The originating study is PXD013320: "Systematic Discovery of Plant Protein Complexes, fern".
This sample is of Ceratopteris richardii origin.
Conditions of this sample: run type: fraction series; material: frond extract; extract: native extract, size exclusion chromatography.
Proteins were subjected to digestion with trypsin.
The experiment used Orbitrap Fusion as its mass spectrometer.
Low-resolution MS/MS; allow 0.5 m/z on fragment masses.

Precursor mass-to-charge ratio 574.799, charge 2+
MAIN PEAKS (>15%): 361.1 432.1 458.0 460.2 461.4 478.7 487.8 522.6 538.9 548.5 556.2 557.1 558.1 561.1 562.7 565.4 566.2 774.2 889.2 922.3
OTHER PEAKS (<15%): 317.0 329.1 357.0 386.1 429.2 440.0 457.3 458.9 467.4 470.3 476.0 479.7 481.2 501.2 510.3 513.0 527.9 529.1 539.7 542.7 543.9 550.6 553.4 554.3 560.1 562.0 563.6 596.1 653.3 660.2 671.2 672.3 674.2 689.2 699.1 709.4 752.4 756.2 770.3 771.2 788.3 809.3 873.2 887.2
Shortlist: {"SSTVNSLVGER": 0.99}
Theoretical neutral mass: 1147.5833 Da; Share of listed intensity explained: 21%; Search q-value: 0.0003; Protein: Translocase of chloroplast (KP509_23G050000, A0A8T2RZP2); Species: Ceratopteris richardii
Assigned peaks: 565.4 = p-H2O 2+, 460.2 = y4, 361.1 = y3, 774.2 = y7, 487.8 = y9 2+, 660.2 = y6, 788.3 = b8, 357.0 = b4-H2O, 756.2 = y7-H2O, 671.2 = b7-H2O, 770.3 = b8-H2O, 689.2 = b7